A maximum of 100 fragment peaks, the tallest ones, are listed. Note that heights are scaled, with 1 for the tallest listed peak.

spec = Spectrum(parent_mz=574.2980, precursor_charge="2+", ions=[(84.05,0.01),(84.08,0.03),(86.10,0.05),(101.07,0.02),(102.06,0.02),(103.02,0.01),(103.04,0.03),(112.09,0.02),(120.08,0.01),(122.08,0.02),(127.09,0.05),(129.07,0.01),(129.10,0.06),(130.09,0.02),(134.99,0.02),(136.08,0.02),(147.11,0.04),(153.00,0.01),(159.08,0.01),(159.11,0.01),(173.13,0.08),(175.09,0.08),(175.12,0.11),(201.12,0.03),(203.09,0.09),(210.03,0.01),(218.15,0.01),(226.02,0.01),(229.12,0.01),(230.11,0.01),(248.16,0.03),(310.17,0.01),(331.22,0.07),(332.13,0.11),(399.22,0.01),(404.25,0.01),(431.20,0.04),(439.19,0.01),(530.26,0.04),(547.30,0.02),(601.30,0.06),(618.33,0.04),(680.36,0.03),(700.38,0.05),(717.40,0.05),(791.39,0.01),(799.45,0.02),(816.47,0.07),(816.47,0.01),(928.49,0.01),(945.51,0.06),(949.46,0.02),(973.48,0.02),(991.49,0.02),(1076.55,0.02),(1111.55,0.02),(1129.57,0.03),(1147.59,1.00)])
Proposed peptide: AMEVVASERR [99%]
Precursor error: -0.1 ppm
Bonds covered: 8 of 9
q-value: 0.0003
Protein's organism: Saccharomyces cerevisiae
Observed mass: 1146.581 Da
Order not shown by the fragments: S7-E8
Fragment ions: 84.05 is imm(E-H2O), 102.06 is imm(E), 112.09 is imm(R-NH3), 175.09 is a_2, 175.12 is y_1, 203.09 is b_2, 331.22 is y_2, 332.13 is b_3, 399.22 is EVVA internal, 431.20 is b_4, 530.26 is b_5, 547.30 is y_4, 601.30 is b_6, 618.33 is y_5, 700.38 is y_6-NH3, 717.40 is y_6, 799.45 is y_7-NH3, 816.47 is y_7, 928.49 is y_8-NH3, 945.51 is y_8, 973.48 is b_9, 1076.55 is y_9, 1147.59 is precursor

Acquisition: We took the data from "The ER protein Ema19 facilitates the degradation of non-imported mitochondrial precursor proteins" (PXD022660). Species in the dataset: Chlamydomonas reinhardtii and Saccharomyces cerevisiae. The protease used was trypsin. Mass spectrometer: Q Exactive HF. The peak lists were processed by MaxQuant, which moves fragments of known charge to their 1+ m/z.